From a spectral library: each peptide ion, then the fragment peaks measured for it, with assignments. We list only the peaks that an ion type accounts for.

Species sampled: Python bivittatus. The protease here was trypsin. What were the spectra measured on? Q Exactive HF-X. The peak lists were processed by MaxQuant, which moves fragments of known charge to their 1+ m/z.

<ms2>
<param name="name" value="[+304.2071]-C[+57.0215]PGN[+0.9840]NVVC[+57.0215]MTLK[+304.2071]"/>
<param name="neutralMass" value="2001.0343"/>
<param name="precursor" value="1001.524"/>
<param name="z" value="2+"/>
<masses>270.108 305.214 384.152 437.250 451.320 465.245 483.219 564.404 582.288 619.319 665.451 734.346 796.492 848.389 947.458 993.014 1046.526 1055.591 1154.658 1206.555 1268.703 1337.591 1383.725 1438.641 1440.755 1537.803 1551.723 2002.038</masses>
<heights>10 24 5 24 62 98 5 20 5 10 19 45 13 14 18 4 17 20 7 8 36 5 10 5 4 55 6 100</heights>
<ann>"int(PGN[+0.9840])" "whole tag" "int(PGN[+0.9840]N)" "a1" "y1" "b1" "int(PGN[+0.9840]NV)" "y2" "int(PGN[+0.9840]NVV)" "b3" "y3" "b4" "y4" "b5" "b6" "parent-NH3²⁺" "b7" "y6" "y7" "b8" "y8" "b9" "y9" "b10" "y10" "y11" "b11" "parent"</ann>
</ms2>
Chance of being right: 99%

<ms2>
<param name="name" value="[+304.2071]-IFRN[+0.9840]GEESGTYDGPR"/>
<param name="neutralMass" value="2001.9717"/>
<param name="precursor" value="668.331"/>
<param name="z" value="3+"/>
<masses>112.087 120.081 136.076 158.092 175.119 255.146 272.171 305.214 312.167 329.193 390.303 418.298 427.193 565.368 704.441 721.467 765.350 836.494 852.384 981.427 1022.560 1151.599 1167.491 1282.516 1378.693 1396.702</masses>
<heights>3 3 5 3 16 6 2 3 8 100 2 8 2 3 2 7 3 65 8 2 2 3 39 4 2 3</heights>
<ann>"immonium R-NH3" "immonium F" "immonium Y" "y1-NH3" "y1" "y2-NH3" "y2" "whole tag" "y3-NH3" "y3" "a1" "b1" "y4-NH3" "b2" "b3-NH3" "b3" "y7" "b4" "y8" "y9" "b6" "b7" "y11" "y12" "b10-H2O" "b10"</ann>
</ms2>
Chance of being right: 99%

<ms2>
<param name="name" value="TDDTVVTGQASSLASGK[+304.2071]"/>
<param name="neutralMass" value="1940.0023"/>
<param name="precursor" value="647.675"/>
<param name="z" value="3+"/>
<masses>159.076 173.128 186.087 189.087 199.071 201.123 217.082 257.124 269.124 287.135 298.139 305.214 314.098 316.150 332.108 358.172 415.146 431.177 433.156 451.320 504.230 508.341 514.214 532.224 577.364 595.373 613.282 631.294 666.410 732.342 779.495 866.524 935.546 953.560</masses>
<heights>8 12 8 10 5 16 27 5 4 16 10 17 10 5 23 10 29 5 20 41 7 79 21 17 6 100 9 10 61 6 9 7 4 8</heights>
<ann>"int(TG)" "int(TV-CO)" "int(GQ)" "a2" "b2-H2O" "int(TV)" "b2" "int(GQA)" "int(TGQ-H2O)" "int(TGQ)" "int(DTV-H2O)" "whole tag" "b3-H2O" "int(DTV)" "b3" "int(TGQA)" "b4-H2O" "int(DDTV)" "b4" "y1" "a5" "y2" "b5-H2O" "b5" "y3-H2O" "y3" "b6-H2O" "b6" "y4" "b7" "y5" "y6" "y7-H2O" "y7"</ann>
</ms2>
Chance of being right: 99%

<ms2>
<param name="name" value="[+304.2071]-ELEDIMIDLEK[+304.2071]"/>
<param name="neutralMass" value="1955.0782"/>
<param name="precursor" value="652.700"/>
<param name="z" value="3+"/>
<masses>201.123 215.139 217.137 229.118 243.134 245.077 245.132 281.680 305.214 358.161 360.159 434.257 451.320 547.342 562.352 580.363 676.383 693.447 790.463 791.411 808.474 876.498 903.549 904.494 921.558 1007.539 1035.535 1148.624 1263.646</masses>
<heights>7 2 5 5 2 3 2 2 5 2 8 7 39 8 4 35 8 15 2 100 24 4 1 57 6 3 27 1 8</heights>
<ann>"int(DI-CO)" "int(LE-CO)" "int(IM-CO)" "int(DI)" "int(LE)" "int(ED)" "int(IM)" "y2-H2O²⁺" "whole tag" "int(LED)" "int(DIM)" "b1" "y1" "b2" "y2-H2O" "y2" "b3" "y3" "y4-H2O" "b4" "y4" "a5" "y5-H2O" "b5" "y5" "a6" "b6" "b7" "b8"</ann>
</ms2>
Chance of being right: 99%

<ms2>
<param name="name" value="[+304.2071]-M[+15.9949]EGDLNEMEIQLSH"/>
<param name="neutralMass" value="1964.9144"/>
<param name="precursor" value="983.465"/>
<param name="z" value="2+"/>
<masses>110.072 156.077 225.098 242.150 243.109 244.093 261.090 305.215 311.171 329.182 338.183 356.193 390.133 452.250 466.241 467.224 484.252 504.176 517.294 581.293 597.336 638.314 689.343 726.378 753.341 802.427 866.425 916.471 980.467 1045.512 1092.492 1109.510 1176.553 1213.579 1240.549 1305.596 1341.600 1352.570 1369.594 1418.680 1482.679 1610.735 1659.824</masses>
<heights>38 100 23 10 59 9 11 6 3 4 4 23 3 8 8 15 9 3 4 5 8 2 17 3 22 11 24 13 21 36 8 88 15 4 15 36 3 4 35 18 11 9 6</heights>
<ann>"immonium H" "y1" "y2-H2O" "int(IQ)" "y2" "int(NE)" "int(EM)" "whole tag" "int(QLS-H2O)" "int(QLS)" "y3-H2O" "y3" "int(EME)" "b1" "y4-H2O" "y4-NH3" "y4" "int(NEME)" "b2-CH4SO" "b2" "y5" "b3" "b4-CH4SO" "y6" "b4" "b5-CH4SO" "b5" "b6-CH4SO" "b6" "b7-CH4SO" "b7-NH3" "b7" "b8-CH4SO" "y10" "b8" "b9-CH4SO" "a9" "b9-NH3" "b9" "b10-CH4SO" "b10" "b11" "b12-CH4SO"</ann>
</ms2>
Chance of being right: 99%